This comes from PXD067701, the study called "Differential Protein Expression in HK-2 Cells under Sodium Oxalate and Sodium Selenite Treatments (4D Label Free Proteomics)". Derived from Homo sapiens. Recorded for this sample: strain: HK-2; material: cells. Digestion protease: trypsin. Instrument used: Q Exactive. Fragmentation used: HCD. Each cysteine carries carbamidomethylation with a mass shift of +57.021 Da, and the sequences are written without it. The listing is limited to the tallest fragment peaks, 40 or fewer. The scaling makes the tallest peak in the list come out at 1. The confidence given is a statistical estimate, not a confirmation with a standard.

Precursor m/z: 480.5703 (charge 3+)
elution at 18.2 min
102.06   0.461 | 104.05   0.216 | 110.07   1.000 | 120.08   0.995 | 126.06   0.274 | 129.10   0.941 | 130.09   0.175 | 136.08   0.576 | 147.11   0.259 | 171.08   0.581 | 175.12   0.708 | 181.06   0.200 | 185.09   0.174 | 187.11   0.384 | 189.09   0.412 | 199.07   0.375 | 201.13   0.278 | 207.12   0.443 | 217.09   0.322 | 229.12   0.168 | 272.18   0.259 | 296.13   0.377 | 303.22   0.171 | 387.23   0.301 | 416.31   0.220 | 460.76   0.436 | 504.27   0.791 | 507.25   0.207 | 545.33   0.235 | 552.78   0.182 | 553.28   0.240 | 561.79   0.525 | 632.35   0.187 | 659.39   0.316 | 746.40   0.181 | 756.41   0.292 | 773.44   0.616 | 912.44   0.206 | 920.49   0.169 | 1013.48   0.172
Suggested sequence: ESTDSFNNELKR, high, 99%
PTMs: none; Elemental formula: C59H94N18O24; Explained intensity: 50%; Bonds covered: 9 of 11; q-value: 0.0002; Protein match: SWI/SNF-related matrix-associated actin-dependent regulator of chromatin subfamily E member 1 (SMARCE1, Q969G3); Organism: Homo sapiens; Order not shown by the fragments: E1-S2, E9-L10
Peak labels:
| m/z | ion |
|---|---|
| 175.12 | y1 |
| 303.22 | y2 |
| 545.33 | y4 |
| 659.39 | y5 |
| 773.44 | y6 |
| 387.23 | y6^2+ |
| 920.49 | y7 |
| 460.76 | y7^2+ |
| 504.27 | y8^2+ |
| 561.79 | y9^2+ |
| 217.09 | b2 |
| 756.41 | y6-NH3 |
| 552.78 | y9-H2O^2+ |
| 553.28 | y9-NH3^2+ |
| 199.07 | b2-H2O |
| 102.06 | a1 |
| 189.09 | a2 |
| 120.08 | immonium F |